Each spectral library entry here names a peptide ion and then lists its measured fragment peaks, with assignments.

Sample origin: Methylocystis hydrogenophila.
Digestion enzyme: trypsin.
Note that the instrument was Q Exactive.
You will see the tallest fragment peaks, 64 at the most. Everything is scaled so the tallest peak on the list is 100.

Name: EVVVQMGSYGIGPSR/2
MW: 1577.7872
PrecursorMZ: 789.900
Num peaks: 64
110.0713 9
120.0813 12
129.1027 14
130.0864 8
136.0757 12 immonium Y
147.1129 10
171.1495 11 int VV-CO
173.1286 38
175.1195 16 y1
183.1130 8
185.1293 6
199.1444 9 int VV
199.1808 4
201.1235 43 a2
211.1073 10 b2-H2O
228.1344 18 int VQ
229.1185 63 b2
244.1656 8
249.1596 8
274.1044 6
277.1541 4
282.1812 7
302.1533 8
310.1767 21 b3-H2O
327.2039 10 int VVQ
328.1870 50 b3
334.1767 25 int YGI
352.1326 10
359.2042 7 y3
389.2196 7
409.2437 8 b4-H2O
416.2259 35 y4
420.1938 6
427.2557 11 b4
437.2208 7
462.2742 12
465.2146 8
501.2536 9
509.2348 7
527.2455 11
529.3096 6 y5
545.2567 7
550.3058 7
567.7711 9 y11-H2O++
586.3309 17 y6
605.3088 5
640.3298 6
675.3398 9
683.3397 11
749.3931 10 y7
833.4203 8
836.4274 12 y8
893.4476 77 y9
904.4474 9
934.5042 12
1001.5012 100
1024.4882 73 y10
1114.5830 10
1134.5258 4
1135.5211 16 y11-NH3
1152.5461 76 y11
1251.6141 44 y12
1302.6532 7
1350.6790 14 y13
Est. probability: 99%

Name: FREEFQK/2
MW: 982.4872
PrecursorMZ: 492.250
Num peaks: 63
69.2550 5
69.2587 2
70.0657 2
84.0450 36 immonium E-H2O
84.0814 56 immonium K-NH3
88.3083 1
97.4656 2
101.0651 2
101.0713 37 immonium Q
101.1074 5 immonium K
102.0551 7 immonium E
120.0722 2
120.0809 56 immonium F
129.0655 2
129.1023 100 y1-H2O
130.0863 42 y1-NH3
134.6590 1
147.1127 55 y1
165.1022 2
167.1184 2
178.8727 1
213.1236 6
222.1242 1
239.1510 2
240.1339 21
257.1607 10 y2-H2O
258.1444 26 y2-NH3
258.1689 2
275.1706 7 y2
276.1341 4 int FQ
287.1504 11 b2-NH3
294.1443 1
304.1772 6 b2
332.1655 4
341.1709 21
355.1686 8 b5++
363.6814 9
387.2039 2
405.2220 2 a3
416.1946 1 b3-NH3
418.7151 2 y6++
419.1985 2 b6++
422.2390 8 y3
433.2192 5 b3
474.7310 4
483.2463 4 parent-H2O++
483.7374 45 parent-NH3++
534.2661 11 a4
545.2363 2 b4-NH3
562.2619 70 b4
663.3131 2
680.3235 5 y5
681.3360 21 a5
691.3110 2
709.3300 70 b5
726.3578 21
809.3970 21 a6
810.3848 15
811.3754 3
820.3785 2
837.3873 50 b6
854.4197 5
855.4053 11
Est. probability: 99%